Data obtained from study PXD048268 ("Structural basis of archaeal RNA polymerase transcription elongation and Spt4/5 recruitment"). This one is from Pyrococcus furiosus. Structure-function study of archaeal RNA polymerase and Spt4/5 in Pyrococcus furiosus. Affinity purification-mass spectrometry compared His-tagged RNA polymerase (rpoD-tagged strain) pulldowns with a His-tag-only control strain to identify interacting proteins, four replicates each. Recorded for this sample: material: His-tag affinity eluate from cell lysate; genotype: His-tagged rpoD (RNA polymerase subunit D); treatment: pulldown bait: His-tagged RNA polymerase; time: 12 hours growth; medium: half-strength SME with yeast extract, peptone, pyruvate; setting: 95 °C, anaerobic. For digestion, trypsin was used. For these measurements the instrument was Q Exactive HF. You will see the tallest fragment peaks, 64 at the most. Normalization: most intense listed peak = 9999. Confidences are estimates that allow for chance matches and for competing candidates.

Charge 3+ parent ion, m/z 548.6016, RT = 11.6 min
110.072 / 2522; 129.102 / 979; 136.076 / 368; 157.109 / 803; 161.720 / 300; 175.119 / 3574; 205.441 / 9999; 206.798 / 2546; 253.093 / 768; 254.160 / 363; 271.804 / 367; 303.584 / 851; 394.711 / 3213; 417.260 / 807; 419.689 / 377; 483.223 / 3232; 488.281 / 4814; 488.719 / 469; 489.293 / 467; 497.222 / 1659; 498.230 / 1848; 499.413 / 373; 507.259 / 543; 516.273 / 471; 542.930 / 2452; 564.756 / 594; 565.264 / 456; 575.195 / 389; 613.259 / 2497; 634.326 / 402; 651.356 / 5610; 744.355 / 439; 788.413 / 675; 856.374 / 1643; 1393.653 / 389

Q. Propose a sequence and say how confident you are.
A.
  RPEDDKDHYANKR (high)

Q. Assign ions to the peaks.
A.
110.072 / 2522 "imm H"; 129.102 / 979 "?"; 136.076 / 368 "imm Y"; 157.109 / 803 "y1-H2O"; 161.720 / 300 "?"; 175.119 / 3574 "y1"; 205.441 / 9999 "?"; 206.798 / 2546 "?"; 253.093 / 768 "int DH"; 254.160 / 363 "b2"; 271.804 / 367 "?"; 303.584 / 851 "?"; 394.711 / 3213 "y6++"; 417.260 / 807 "y3"; 419.689 / 377 "b7-H2O++"; 483.223 / 3232 "?"; 488.281 / 4814 "?"; 488.719 / 469 "?"; 489.293 / 467 "?"; 497.222 / 1659 "b8++"; 498.230 / 1848 "b4"; 499.413 / 373 "?"; 507.259 / 543 "?"; 516.273 / 471 "y8++"; 542.930 / 2452 "parent-NH3+++"; 564.756 / 594 "?"; 565.264 / 456 "y9-NH3++"; 575.195 / 389 "?"; 613.259 / 2497 "b5"; 634.326 / 402 "y5-NH3"; 651.356 / 5610 "y5"; 744.355 / 439 "y12++"; 788.413 / 675 "y6"; 856.374 / 1643 "b7"; 1393.653 / 389 "?"

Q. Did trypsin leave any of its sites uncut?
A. Total missed: 2 (after K6 and K12).

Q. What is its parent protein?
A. DNA-directed RNA polymerase subunit beta (PF1564, Q8U0M3), residues 332 to 344.